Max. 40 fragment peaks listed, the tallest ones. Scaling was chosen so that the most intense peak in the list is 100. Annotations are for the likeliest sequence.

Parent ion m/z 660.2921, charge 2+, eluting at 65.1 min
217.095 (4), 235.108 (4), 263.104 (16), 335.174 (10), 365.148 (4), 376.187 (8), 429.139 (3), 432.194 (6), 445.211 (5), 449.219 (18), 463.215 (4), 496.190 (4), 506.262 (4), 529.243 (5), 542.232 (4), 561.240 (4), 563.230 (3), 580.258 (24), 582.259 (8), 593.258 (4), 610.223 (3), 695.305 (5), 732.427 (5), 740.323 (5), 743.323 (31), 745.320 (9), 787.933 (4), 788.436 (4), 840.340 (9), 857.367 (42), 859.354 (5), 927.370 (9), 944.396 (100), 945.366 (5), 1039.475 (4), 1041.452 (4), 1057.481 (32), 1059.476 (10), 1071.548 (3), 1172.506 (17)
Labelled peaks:
- 235.108: a2
- 263.104: b2
- 335.174: y3
- 365.148: int SNY
- 376.187: b3
- 432.194: y4-NH3
- 445.211: b4-H2O
- 449.219: y4
- 463.215: b4
- 529.243: y9++
- 563.230: y5-NH3
- 580.258: y5
- 740.323: b6
- 743.323: y6
- 840.340: y7-NH3
- 857.367: y7
- 927.370: y8-NH3
- 944.396: y8
- 1039.475: y9-H2O
- 1057.481: y9
- 1172.506: y10
Peptide matches:
1. FDISNYMNGMK | favoured
Precursor neutral mass: 1318.570 Da

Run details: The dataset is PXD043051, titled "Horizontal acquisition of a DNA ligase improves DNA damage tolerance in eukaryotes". Sample species: Adineta vaga. Sample details: material: whole animal soluble protein extract. Digestion enzyme: trypsin. Measurements were performed with timsTOF Pro as the instrument.